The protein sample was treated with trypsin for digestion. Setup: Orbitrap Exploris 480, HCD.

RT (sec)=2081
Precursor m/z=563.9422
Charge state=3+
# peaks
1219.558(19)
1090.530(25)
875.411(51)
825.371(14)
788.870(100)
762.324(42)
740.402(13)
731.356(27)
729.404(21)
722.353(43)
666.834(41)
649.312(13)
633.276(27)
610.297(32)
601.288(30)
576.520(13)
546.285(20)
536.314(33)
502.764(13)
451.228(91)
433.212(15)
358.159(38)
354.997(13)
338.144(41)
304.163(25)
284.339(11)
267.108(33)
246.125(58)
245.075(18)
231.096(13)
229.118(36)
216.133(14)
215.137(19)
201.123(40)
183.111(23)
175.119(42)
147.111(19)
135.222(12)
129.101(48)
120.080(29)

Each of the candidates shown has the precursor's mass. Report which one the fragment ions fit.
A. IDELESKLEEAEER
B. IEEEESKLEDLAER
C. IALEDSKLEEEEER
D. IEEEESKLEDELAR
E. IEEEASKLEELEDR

IDELESKLEEAEER, option A. The counts of b and y ions that match are 14 for A, 3 for B, 4 for C, 2 for D and 2 for E.

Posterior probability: 99%
Assigned peaks: 175.119 is y1 | 304.163 is y2 | 433.212 is y3 | 633.276 is y5 | 762.324 is y6 | 875.411 is y7 | 1090.530 is y9 | 1219.558 is y10 | 610.297 is y10 2+ | 666.834 is y11 2+ | 731.356 is y12 2+ | 788.870 is y13 2+ | 229.118 is b2 | 358.159 is b3 | 601.288 is y10-H2O 2+ | 722.353 is y12-H2O 2+ | 201.123 is a2 | 216.133 is int SK | 245.075 is int DE